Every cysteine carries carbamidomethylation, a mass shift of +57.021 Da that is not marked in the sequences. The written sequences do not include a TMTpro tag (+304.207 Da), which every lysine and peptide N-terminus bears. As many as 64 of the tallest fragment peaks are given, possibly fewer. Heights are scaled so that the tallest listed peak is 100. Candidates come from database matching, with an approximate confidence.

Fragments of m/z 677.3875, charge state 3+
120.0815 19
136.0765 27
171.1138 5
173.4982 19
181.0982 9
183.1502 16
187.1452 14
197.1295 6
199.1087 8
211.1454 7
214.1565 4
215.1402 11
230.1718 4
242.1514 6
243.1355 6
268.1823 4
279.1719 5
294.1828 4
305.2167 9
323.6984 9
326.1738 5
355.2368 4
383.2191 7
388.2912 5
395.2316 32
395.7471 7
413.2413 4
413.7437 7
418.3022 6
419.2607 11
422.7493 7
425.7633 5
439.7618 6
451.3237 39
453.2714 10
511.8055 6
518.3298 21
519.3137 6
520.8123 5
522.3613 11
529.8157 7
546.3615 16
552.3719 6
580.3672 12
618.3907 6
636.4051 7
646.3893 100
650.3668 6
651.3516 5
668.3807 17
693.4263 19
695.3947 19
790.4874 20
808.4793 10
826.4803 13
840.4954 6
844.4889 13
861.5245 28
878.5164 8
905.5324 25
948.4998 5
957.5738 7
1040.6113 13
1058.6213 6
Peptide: IGAMLAYTPLDEK
ID confidence: 99%
Precursor mass error: -0.4 ppm | Explained intensity: 32% | Backbone bonds with an ion: 9 of 12 | Neutral mass: 2029.141 Da
Fragment ions:
- immonium Y, 136.0765
- cleaved tag, 305.2167
- int. PLD, 326.1738
- b1, 418.3022
- y1, 451.3237
- y5²⁺, 453.2714
- b3, 546.3615
- y2, 580.3672
- y9-H2O²⁺, 668.3807
- y3, 695.3947
- b5, 790.4874
- y4, 808.4793
- b6, 861.5245
- y5, 905.5324

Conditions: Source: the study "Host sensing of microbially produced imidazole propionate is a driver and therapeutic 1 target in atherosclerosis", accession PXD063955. Sampled organism(s): Mus musculus. The digest was prepared with trypsin. Instrument = Orbitrap Fusion; fragmentation = HCD.